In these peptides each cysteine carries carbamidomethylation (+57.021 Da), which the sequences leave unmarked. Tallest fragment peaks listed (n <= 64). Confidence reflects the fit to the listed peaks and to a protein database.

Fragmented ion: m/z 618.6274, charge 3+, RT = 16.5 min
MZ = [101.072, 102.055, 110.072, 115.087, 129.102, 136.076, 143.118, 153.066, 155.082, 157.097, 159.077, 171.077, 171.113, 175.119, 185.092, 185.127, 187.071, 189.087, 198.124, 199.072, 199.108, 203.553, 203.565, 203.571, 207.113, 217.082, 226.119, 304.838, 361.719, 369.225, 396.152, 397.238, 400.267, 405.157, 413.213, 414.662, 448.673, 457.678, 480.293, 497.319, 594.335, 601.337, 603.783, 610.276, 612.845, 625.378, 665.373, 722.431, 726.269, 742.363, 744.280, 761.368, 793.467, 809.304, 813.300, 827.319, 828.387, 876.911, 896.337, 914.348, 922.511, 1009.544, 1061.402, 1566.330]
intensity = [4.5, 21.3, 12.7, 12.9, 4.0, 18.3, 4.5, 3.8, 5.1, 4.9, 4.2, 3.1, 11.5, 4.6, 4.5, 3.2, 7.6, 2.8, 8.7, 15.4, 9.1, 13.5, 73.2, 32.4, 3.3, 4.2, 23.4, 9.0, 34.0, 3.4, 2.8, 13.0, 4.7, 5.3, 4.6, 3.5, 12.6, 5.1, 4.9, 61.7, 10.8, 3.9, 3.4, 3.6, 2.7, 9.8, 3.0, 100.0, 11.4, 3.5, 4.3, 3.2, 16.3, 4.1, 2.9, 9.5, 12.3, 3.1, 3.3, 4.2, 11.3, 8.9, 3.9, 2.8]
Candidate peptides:
1) TPGN[Deamidated]GDGGSTSEAPQPPRK, 0.99
Molecular formula: C75H120N24O31
Backbone bonds with an ion: 11 of 18
Protein match: Mortality factor 4-like protein 2 (MORF4L2, Q15014)
Protein positions: 82-100
Measured neutral mass: 1852.860 Da
Labelled peaks: immonium Q at 101.072 | immonium E at 102.055 | y(1)-H2O at 129.102 | internal-PG at 155.082 | internal-ST-H2O at 171.077 | a(2) at 171.113 | internal-ST at 189.087 | internal-PQ-CO at 198.124 | internal-SE-H2O at 199.072 | b(2) at 199.108 | internal-SE at 217.082 | internal-PQ at 226.119 | y(6)++ at 361.719 | y(7)++ at 397.238 | y(3) at 400.267 | y(4)-NH3 at 480.293 | y(4) at 497.319 | y(5) at 625.378 | y(6) at 722.431 | b(9)-H2O at 726.269 | y(15)++ at 742.363 | b(9) at 744.280 | y(7) at 793.467 | b(10)-H2O at 827.319 | y(17)++ at 828.387 | y(18)++ at 876.911 | b(11)-H2O at 914.348 | y(8) at 922.511 | y(9) at 1009.544 | b(12) at 1061.402

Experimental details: The sample was obtained from Homo sapiens. The sample: strain: HEK293; material: cells; method: SILAC labelling; fraction: 06. Protease used: trypsin. Fragmentation: HCD.